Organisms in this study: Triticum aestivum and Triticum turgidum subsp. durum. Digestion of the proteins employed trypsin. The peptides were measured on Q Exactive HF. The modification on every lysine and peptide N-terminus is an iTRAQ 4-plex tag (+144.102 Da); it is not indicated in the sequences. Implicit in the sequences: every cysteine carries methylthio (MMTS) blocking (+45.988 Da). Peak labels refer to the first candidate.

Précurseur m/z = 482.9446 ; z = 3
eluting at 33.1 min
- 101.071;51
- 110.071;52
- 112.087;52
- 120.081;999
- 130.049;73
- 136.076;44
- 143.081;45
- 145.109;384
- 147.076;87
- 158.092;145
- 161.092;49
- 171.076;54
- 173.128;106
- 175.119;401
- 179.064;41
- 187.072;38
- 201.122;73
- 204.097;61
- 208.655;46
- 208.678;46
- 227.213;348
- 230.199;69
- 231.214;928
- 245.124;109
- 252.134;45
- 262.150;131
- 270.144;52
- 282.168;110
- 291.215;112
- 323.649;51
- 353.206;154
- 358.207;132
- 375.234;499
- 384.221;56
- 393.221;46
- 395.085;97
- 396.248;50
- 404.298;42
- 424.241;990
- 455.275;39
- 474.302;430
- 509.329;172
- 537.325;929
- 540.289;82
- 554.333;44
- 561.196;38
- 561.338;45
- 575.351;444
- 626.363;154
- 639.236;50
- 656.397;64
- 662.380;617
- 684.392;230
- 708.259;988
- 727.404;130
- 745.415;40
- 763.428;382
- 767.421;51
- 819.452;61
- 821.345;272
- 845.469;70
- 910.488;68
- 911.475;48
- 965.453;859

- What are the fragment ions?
  immonium F = 120.08, b3 = 424.24, b4 = 537.33, y6 = 662.38, y3 = 375.23, y5 = 575.35, y4 = 474.30, y1 = 175.12, intact tag = 145.11, y7 = 763.43, b5 = 684.39, a4 = 509.33, b2 = 353.21, y1-NH3 = 158.09, y3-NH3 = 358.21, y2 = 262.15, b1 = 282.17, y2-NH3 = 245.12, TV-CO internal = 173.13, TV internal = 201.12, y8 = 910.49, a5 = 656.40, b6-H2O^2 = 384.22, immonium R-NH3 = 112.09, immonium H = 110.07, a3 = 396.25, b6^2 = 393.22, AA internal = 143.08, y7-H2O = 745.42

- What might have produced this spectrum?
  HAALFTSTVLSR
Confidence: high, 99%
Not ruled out: none